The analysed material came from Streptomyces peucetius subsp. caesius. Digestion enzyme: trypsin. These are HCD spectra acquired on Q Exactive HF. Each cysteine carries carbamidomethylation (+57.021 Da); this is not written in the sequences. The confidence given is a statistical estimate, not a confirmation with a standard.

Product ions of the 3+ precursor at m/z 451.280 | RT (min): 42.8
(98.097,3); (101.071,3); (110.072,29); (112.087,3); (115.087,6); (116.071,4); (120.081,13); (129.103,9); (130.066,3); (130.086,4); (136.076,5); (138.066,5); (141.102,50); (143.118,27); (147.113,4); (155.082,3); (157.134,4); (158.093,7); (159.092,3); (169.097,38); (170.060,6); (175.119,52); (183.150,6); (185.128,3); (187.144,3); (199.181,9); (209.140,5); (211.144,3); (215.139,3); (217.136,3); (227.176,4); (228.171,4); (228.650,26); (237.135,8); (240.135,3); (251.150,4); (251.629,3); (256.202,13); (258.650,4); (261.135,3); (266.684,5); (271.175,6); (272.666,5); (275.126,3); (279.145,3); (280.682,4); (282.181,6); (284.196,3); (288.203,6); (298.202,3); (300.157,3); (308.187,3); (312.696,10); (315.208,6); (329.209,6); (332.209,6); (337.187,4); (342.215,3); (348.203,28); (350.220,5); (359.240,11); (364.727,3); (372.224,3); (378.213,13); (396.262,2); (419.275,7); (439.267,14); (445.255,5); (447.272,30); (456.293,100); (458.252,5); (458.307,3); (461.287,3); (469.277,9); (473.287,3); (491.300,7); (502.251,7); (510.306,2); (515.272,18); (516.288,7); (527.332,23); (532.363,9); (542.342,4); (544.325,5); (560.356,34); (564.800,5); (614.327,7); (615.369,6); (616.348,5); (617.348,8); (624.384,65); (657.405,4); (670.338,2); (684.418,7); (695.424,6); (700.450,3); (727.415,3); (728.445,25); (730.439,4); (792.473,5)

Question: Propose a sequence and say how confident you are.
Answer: PLHVLPAPAPALR (confidence 0.99)

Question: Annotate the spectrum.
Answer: 110.072 = imm H | 112.087 = imm R-NH3 | 141.102 = int PA-CO | 157.134 = int AL-CO | 158.093 = y1-NH3 | 169.097 = int PA | 175.119 = y1 | 183.150 = a2 | 185.128 = int AL | 209.140 = int HV-CO | 211.144 = b2 | 228.650 = y4++ | 237.135 = int HV | 240.135 = int APA | 251.150 = int LH | 271.175 = y2-NH3 | 280.682 = b5++ | 282.181 = int LPA | 288.203 = y2 | 312.696 = y6++ | 329.209 = b6++ | 337.187 = int PAPA | 342.215 = y3-NH3 | 348.203 = b3 | 350.220 = int LHV | 359.240 = y3 | 364.727 = b7++ | 419.275 = a4 | 439.267 = y4-NH3 | 447.272 = b4 | 456.293 = y4 | 510.306 = y5-NH3 | 527.332 = y5 | 532.363 = a5 | 542.342 = b5-H2O | 560.356 = b5 | 624.384 = y6 | 657.405 = b6 | 695.424 = y7 | 700.450 = a7 | 728.445 = b7 | 792.473 = y8

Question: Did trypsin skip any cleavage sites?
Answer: Zero.

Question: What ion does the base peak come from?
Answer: Identity of m/z 456.293: y4 - the last 4 residues (PALR), charge 1+.